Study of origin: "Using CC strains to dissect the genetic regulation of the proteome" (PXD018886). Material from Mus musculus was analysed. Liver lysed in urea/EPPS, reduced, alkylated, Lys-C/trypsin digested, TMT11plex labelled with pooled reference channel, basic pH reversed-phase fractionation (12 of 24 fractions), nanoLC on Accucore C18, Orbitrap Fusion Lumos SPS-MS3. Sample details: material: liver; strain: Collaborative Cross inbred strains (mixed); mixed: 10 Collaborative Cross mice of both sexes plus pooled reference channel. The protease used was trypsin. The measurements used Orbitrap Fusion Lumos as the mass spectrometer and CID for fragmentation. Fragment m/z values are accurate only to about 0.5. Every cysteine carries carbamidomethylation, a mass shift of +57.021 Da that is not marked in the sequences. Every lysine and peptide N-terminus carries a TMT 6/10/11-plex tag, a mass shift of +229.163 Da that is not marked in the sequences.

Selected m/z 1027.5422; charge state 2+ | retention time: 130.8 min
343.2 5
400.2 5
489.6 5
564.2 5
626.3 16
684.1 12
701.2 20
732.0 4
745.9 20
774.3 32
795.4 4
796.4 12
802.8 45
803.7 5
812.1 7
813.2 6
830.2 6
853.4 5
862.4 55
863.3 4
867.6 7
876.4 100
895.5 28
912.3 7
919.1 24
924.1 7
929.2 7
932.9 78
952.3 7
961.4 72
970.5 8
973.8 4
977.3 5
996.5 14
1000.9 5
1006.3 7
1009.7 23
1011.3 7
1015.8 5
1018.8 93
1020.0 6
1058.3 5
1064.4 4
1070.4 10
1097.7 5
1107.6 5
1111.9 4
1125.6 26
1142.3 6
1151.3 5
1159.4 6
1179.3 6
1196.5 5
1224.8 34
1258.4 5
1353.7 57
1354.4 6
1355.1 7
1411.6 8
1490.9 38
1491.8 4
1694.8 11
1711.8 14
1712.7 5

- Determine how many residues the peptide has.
  18 residues long.

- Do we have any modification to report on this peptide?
  No, none to report.

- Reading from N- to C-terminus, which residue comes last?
  Asparagine, written N.

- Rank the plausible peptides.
  #1 IGPEGLVTEVEHGGFLGN [99%]

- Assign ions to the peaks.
  m/z 343.2: b1
m/z 400.2: b2
m/z 564.2: y6
m/z 626.3: b4
m/z 684.1: y7-NH3
m/z 701.2: y7
m/z 745.9: b12²⁺
m/z 774.3: b13²⁺
m/z 796.4: b6
m/z 802.8: b14²⁺
m/z 867.6: a7
m/z 876.4: b15²⁺
m/z 895.5: b7
m/z 912.3: y9-NH3
m/z 932.9: b16²⁺
m/z 961.4: b17²⁺
m/z 996.5: b8
m/z 1018.8: precursor-H2O²⁺
m/z 1058.3: y10
m/z 1107.6: b9-H2O
m/z 1125.6: b9
m/z 1159.4: y11
m/z 1224.8: b10
m/z 1258.4: y12
m/z 1353.7: b11
m/z 1411.6: y14-NH3
m/z 1490.9: b12
m/z 1491.8: b12 M+1
m/z 1694.8: y17-NH3
m/z 1711.8: y17
m/z 1712.7: y17 M+1